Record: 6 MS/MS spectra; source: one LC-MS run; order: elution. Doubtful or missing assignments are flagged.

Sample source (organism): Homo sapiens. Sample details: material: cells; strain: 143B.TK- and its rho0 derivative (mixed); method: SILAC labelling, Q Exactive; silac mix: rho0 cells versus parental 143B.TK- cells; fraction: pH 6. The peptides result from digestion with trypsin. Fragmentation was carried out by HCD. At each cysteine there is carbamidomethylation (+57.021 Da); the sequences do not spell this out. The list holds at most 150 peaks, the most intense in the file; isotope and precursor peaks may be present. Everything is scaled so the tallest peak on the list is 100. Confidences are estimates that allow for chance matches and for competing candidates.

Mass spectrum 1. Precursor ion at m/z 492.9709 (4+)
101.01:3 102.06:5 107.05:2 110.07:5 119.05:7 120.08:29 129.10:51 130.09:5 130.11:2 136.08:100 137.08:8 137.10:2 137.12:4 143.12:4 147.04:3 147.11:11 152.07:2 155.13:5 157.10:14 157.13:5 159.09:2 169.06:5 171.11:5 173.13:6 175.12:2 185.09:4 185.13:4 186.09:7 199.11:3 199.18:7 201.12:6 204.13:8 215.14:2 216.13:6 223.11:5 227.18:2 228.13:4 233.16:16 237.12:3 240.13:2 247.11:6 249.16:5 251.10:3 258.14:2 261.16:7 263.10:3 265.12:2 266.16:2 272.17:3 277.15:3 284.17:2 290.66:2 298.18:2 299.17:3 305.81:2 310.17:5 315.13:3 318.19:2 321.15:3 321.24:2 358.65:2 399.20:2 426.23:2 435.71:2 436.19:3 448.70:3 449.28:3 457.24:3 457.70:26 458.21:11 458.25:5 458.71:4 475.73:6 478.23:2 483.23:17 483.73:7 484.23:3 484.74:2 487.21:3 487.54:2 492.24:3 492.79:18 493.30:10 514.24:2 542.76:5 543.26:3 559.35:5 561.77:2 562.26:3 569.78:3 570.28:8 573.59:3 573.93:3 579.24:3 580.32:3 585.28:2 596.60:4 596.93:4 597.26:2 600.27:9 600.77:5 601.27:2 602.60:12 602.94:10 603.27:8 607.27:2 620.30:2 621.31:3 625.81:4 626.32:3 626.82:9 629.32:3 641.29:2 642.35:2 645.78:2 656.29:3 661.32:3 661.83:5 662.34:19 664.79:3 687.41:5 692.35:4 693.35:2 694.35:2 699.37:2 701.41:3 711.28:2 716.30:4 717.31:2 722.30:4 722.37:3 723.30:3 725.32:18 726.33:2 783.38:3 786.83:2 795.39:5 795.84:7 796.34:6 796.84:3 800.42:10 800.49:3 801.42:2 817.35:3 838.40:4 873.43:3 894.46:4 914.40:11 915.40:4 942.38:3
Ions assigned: 147.11 y1 +K; 204.13 y2 +G; 579.24 y5 +DME; 716.30 y6 +H; 358.65 y6++; 817.35 y7 +T; 914.40 y8 +P; 457.70 y8++; 514.24 y9++ +L; 542.76 y10++ +G; 600.27 y11++ +N(+0.98); 664.79 y12++ +E; 722.30 y13++ +D; 795.84 y14++ +F; 573.59 y15+++ +K; 602.60 y16+++ +S; 251.10 b2 +YS; 641.29 b5 +KFD; 321.15 b5++; 942.38 b8 +EN(+0.98)G; 129.10 y1-H2O; 130.09 y1-NH3; 448.70 y8-H2O++; 786.83 y14-H2O++; 223.11 a2; 478.23 internal SKFD; 711.28 internal PTHDME; 102.06 imm E; 110.07 imm H; 120.08 imm F; 136.08 imm Y; 130.11 y1-H2O M+1; 137.08 imm Y M+1; 458.21 y8++ M+1; 458.71 y8++ M+2; 543.26 y10++ M+1; 573.93 y15+++ M+1; 600.77 y11++ M+1; 601.27 y11++ M+2; 602.94 y16+++ M+1; 603.27 y16+++ M+2; 717.31 y6 M+1; 796.34 y14++ M+1; 796.84 y14++ M+2; 915.40 y8 M+1
Top hit: YSKFDEN(+0.98)GLPTHDMEGK (confidence 0.99)
Monoisotopic mass: 1967.8571 Da; Stretches of unproven order: D13-E15

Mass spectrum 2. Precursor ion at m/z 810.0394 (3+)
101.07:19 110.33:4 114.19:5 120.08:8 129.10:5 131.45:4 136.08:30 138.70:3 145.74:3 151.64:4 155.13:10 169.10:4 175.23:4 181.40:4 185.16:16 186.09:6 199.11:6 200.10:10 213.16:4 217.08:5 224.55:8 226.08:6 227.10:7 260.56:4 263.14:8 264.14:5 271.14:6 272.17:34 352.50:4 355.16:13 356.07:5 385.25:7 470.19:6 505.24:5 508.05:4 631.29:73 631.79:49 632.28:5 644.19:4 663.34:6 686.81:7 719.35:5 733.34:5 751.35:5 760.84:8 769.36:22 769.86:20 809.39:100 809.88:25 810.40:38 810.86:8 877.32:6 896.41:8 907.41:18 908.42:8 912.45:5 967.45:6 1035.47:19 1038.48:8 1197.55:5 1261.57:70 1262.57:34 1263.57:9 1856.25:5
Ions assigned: 272.17 y2 +PR; 385.25 y3 +I; 663.34 y5 +YD; 907.41 y7 +DE; 1035.47 y8 +Q; 1261.57 y10 +PE; 631.29 y10++; 505.24 b5; 896.41 b8 +VYE; 967.45 b9 +A; 1038.48 b10 +A; 686.81 y11-NH3++; 129.10 a2; 186.09 internal GQ; 199.11 internal PE-CO; 200.10 internal AQ; 227.10 internal PE; 263.14 internal YV; 271.14 internal AAQ; 355.16 internal QPE; 470.19 internal PEQD; 101.07 imm Q; 136.08 imm Y; 631.79 y10++ M+1; 632.28 y10++ M+2; 908.42 y7 M+1; 1262.57 y10 M+1; 1263.57 y10 M+2
Top hit: VGQGYVYEAAQPEQDEYDIPR with an M+1 precursor (confidence 0.90)
Monoisotopic mass: 2426.1026 Da; Stretches of unproven order: V1-Y5, V6-E8, P12-E13, D15-E16, Y17-D18, P20-R21

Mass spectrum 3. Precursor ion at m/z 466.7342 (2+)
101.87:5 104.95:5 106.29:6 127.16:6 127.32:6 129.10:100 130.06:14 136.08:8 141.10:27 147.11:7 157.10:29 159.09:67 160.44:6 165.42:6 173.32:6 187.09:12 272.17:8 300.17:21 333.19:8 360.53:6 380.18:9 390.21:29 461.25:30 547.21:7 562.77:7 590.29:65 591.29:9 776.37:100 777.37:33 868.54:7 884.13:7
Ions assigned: 147.11 y1 +K; 333.19 y2 +W; 390.21 y3 +G; 461.25 y4 +A; 590.29 y5 +E; 776.37 y6 +W; 157.10 b1 +(+43.01)-L; 380.18 y6-NH3++; 129.10 a1; 159.09 imm W; 591.29 y5 M+1; 777.37 y6 M+1
Top hit: (+43.01)-LWEAGWK (confidence 0.99)
Monoisotopic mass: 931.4552 Da; Stretches of unproven order: none

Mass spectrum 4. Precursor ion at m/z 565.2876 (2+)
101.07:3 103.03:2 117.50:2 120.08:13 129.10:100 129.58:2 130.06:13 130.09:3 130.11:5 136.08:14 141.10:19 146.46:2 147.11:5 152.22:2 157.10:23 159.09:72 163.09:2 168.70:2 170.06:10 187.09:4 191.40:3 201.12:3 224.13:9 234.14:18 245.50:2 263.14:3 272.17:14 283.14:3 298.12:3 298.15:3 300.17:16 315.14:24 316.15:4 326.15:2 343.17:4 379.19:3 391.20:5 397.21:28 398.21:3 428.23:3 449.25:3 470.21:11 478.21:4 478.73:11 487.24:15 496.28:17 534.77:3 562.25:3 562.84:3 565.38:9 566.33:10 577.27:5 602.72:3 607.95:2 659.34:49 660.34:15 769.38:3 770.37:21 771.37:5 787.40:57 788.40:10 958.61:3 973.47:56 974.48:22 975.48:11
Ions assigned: 147.11 y1 +K; 234.14 y2 +S; 397.21 y3 +Y; 496.28 y4 +V; 659.34 y5 +Y; 787.40 y6 +Q; 973.47 y7 +W; 487.24 y7++; 157.10 b1 +(+43.01)-I; 343.17 b2 +W; 130.09 y1-NH3; 379.19 y3-H2O; 769.38 y6-H2O; 770.37 y6-NH3; 478.73 y7-NH3++; 129.10 a1; 263.14 internal YV; 315.14 internal WQ; 391.20 internal QYV; 478.21 internal WQY; 577.27 internal WQYV; 101.07 imm Q; 136.08 imm Y; 159.09 imm W; 316.15 internal WQ M+1; 398.21 y3 M+1; 660.34 y5 M+1; 771.37 y6-NH3 M+1; 788.40 y6 M+1; 974.48 y7 M+1; 975.48 y7 M+2
Top hit: (+43.01)-IWQYVYSK (confidence 0.99)
Monoisotopic mass: 1128.5604 Da; Stretches of unproven order: none

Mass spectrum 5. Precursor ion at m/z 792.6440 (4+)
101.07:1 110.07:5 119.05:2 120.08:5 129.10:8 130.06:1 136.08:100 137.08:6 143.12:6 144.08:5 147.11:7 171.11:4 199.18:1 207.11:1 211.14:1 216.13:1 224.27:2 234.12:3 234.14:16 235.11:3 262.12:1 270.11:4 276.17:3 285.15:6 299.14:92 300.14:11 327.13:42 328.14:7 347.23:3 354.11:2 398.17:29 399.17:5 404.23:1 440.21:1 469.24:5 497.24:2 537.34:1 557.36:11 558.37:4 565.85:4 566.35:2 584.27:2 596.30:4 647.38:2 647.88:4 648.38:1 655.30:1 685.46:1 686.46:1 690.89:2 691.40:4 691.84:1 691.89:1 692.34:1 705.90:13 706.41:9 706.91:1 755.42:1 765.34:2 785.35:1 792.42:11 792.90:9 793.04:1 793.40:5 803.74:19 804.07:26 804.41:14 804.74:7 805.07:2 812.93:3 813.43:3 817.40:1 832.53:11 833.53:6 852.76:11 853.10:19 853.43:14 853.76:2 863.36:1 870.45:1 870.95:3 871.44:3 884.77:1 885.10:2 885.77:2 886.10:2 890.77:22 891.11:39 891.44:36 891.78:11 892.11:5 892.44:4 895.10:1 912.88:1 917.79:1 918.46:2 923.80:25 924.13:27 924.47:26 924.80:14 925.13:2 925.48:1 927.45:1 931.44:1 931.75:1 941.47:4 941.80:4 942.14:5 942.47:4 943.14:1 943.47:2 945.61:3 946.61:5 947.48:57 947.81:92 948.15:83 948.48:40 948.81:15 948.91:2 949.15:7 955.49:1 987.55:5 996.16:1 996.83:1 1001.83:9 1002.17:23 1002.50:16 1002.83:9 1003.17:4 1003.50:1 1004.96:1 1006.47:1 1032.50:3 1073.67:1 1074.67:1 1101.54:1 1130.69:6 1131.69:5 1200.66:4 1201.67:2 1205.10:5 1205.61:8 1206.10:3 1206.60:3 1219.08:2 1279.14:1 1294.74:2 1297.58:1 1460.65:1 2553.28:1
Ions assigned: 147.11 y1 +K; 234.14 y2 +S; 347.23 y3 +I; 557.36 y5 +PI; 685.46 y6 +K; 832.53 y7 +F; 945.61 y8 +I; 1073.67 y9 +Q; 537.34 y9++; 1130.69 y10 +G; 565.85 y10++; 647.38 y11++ +Y; 690.89 y12++ +S; 755.42 y13++ +E; 812.93 y14++ +D; 870.45 y15++ +D; 955.49 y17++ +GI; 1205.10 y21++; 803.74 y21+++; 852.76 y22+++ +F; 890.77 y23+++ +N; 923.80 y24+++ +V; 947.48 y25+++ +A; 1001.83 y26+++ +Y; 327.13 b2 +YY; 398.17 b3 +A; 497.24 b4 +V; 129.10 y1-H2O; 216.13 y2-H2O; 299.14 a2; 469.24 a4; 143.12 internal AV-CO; 171.11 internal AV; 207.11 internal YA-CO; 211.14 internal PI; 234.12 internal NF-CO; 235.11 internal YA; 262.12 internal NF; 276.17 internal FK; 285.15 internal AVN; 101.07 imm Q; 120.08 imm F; 136.08 imm Y; 137.08 imm Y M+1; 300.14 a2 M+1; 328.14 b2 M+1; 399.17 b3 M+1; 558.37 y5 M+1; 566.35 y10++ M+1; 647.88 y11++ M+1; 648.38 y11++ M+2; 686.46 y6 M+1; 691.40 y12++ M+1; 691.89 y12++ M+2; 804.07 y21+++ M+1; 804.41 y21+++ M+2; 804.74 y21+++ M+3; 813.43 y14++ M+1; 833.53 y7 M+1; 853.10 y22+++ M+1; 853.43 y22+++ M+2; 853.76 y22+++ M+3; 870.95 y15++ M+1; 891.11 y23+++ M+1; 891.44 y23+++ M+2; 891.78 y23+++ M+3; 924.13 y24+++ M+1; 924.47 y24+++ M+2; 924.80 y24+++ M+3; 946.61 y8 M+1; 947.81 y25+++ M+1; 948.15 y25+++ M+2; 948.48 y25+++ M+3; 1002.17 y26+++ M+1; 1002.50 y26+++ M+2; 1002.83 y26+++ M+3; 1074.67 y9 M+1; 1131.69 y10 M+1; 1205.61 y21++ M+1
Top hit: YYAVNFPMRDGIDDESYGQIFKPIISK with an M+1 precursor (confidence 0.90)
Monoisotopic mass: 3165.5481 Da; Stretches of unproven order: P7-D10, G11-I12, P23-I24

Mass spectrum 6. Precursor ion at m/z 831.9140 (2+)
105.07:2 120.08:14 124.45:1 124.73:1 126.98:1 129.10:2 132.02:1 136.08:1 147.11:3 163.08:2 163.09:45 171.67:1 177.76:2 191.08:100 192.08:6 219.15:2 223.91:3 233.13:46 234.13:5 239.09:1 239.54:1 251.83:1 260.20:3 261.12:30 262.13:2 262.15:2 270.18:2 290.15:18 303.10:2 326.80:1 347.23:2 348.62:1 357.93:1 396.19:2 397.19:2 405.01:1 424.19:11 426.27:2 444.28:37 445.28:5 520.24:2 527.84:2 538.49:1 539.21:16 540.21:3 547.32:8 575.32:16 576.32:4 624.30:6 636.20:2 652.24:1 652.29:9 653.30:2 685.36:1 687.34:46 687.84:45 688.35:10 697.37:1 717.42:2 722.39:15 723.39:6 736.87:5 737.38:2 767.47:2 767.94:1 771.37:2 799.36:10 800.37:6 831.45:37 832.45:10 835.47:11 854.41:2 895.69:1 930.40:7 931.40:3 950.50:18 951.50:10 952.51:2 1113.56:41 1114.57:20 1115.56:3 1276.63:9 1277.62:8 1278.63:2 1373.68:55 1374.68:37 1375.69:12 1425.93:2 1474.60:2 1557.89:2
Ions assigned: 147.11 y1 +K; 260.20 y2 +L; 347.23 y3 +S; 444.28 y4 +P; 575.32 y5 +M; 722.39 y6 +F; 835.47 y7 +I; 950.50 y8 +D; 1113.56 y9 +Y; 1276.63 y10 +Y; 1373.68 y11 +P; 687.34 y11++; 736.87 y12++ +V; 191.08 b1 +(+43.01)-F; 290.15 b2 +V; 129.10 y1-H2O; 426.27 y4-H2O; 163.09 a1; 262.15 a2; 233.13 internal PY-CO; 261.12 internal PY; 424.19 internal PYY; 539.21 internal PYYD; 652.29 internal PYYDI; 799.36 internal PYYDIF; 120.08 imm F; 136.08 imm Y; 192.08 b1 M+1; 234.13 internal PY-CO M+1; 262.13 internal PY M+1; 445.28 y4 M+1; 540.21 internal PYYD M+1; 576.32 y5 M+1; 653.30 internal PYYDI M+1; 687.84 y11++ M+1; 688.35 y11++ M+2; 723.39 y6 M+1; 737.38 y12++ M+1; 800.37 internal PYYDIF M+1; 951.50 y8 M+1; 952.51 y8 M+2; 1114.57 y9 M+1; 1115.56 y9 M+2; 1277.62 y10 M+1; 1278.63 y10 M+2; 1374.68 y11 M+1; 1375.69 y11 M+2
Top hit: (+43.01)-FVPYYDIFMPSLK (confidence 0.50); alternatively (+43.01)-FVPYYDLFMPSLK (confidence 0.50)